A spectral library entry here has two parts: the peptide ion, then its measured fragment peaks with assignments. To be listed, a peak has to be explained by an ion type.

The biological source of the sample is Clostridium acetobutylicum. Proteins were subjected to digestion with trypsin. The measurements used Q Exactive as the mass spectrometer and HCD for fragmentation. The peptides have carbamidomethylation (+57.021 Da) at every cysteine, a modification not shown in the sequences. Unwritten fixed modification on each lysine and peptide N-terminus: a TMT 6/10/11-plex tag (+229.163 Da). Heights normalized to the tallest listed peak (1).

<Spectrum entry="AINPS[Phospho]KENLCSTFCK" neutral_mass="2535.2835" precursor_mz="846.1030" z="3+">
<mz>102.055 230.169 273.210 301.205 376.273 386.294 414.288 526.332 528.331 536.303 590.855 601.346 647.875 683.370 704.412 784.424 813.437 840.096 871.449 872.955 955.990 1013.015 1031.479 1069.552 1070.054 1144.559</mz>
<intensity>0.02 0.18 0.02 0.05 0.23 0.01 0.04 0.01 0.09 0.02 0.02 0.01 0.02 0.02 0.02 0.02 1.00 0.01 0.03 0.03 0.05 0.02 0.02 0.01 0.02 0.01</intensity>
<ion>"Imm-E" "cleaved tag" "a1" "b1" "y1" "a2" "b2" "b6-H3PO4 2+" "b3" "y2" "b7-H3PO4 2+" "internal KEN" "b8-H3PO4 2+" "y3" "b9-H3PO4 2+" "y4" "prec-H3PO4 3+" "prec-H2O 3+" "y5" "y10 2+" "y12-H3PO4 2+" "y13-H3PO4 2+" "y6" "y14-H3PO4 2+" "y14-H3PO4 2+ M+1" "y7"</ion>
</Spectrum>
How sure: secure